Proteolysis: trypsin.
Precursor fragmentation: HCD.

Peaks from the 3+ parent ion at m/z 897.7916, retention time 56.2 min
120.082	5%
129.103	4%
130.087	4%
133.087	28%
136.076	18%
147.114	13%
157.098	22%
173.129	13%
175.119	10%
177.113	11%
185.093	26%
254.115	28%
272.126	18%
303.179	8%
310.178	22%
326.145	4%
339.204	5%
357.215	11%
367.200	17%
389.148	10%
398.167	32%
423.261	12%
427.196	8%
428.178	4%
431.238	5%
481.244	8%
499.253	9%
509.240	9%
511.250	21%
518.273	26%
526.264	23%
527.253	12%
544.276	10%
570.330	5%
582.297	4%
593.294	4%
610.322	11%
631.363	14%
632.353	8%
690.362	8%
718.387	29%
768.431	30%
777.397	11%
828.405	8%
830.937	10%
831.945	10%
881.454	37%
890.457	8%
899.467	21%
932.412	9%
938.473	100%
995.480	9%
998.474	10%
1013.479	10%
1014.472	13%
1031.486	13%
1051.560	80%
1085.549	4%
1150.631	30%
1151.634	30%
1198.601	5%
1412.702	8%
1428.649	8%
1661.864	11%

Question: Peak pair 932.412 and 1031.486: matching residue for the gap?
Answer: A difference of 99.074 is observed; it matches valine (V), residue mass 99.068.

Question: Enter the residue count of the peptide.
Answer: 25 residues in total.

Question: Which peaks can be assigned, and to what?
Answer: 175.119 -> y1 +R; 303.179 -> y2 +Q; 431.238 -> y3 +Q; 518.273 -> y4 +S; 631.363 -> y5 +I; 718.387 -> y6 +S; 881.454 -> y7 +Y; 938.473 -> y8 +G; 1051.560 -> y9 +I; 1150.631 -> y10 +V; 632.353 -> y11(2+) +I; 830.937 -> y15(2+); 544.276 -> b6; 932.412 -> b9 +SWD; 1031.486 -> b10 +V; 1428.649 -> b14; 326.145 -> b4-H2O; 427.196 -> b5-H2O; 428.178 -> b5-NH3; 526.264 -> b6-H2O; 527.253 -> b6-NH3; 1013.479 -> b10-H2O; 389.148 -> int(SWD); 398.167 -> int(PEGN); 511.250 -> int(PEGNI); 610.322 -> int(PEGNIV); 136.076 -> imm(Y); 1151.634 -> y10 M+1

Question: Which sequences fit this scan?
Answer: ANSATVSWDVPEGNIVIGYSISQQR
ID confidence: almost certain

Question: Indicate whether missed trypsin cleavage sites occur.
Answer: None present.

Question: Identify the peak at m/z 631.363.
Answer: The ion y5 gives the peak at m/z 631.363; it corresponds to the last 5 residues (ISQQR), charge 1+.

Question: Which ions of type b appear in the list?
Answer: b6, b9, b10 and b14.

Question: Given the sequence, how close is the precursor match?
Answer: m/z calculated: 897.7839. Resulting error: +8.5 ppm.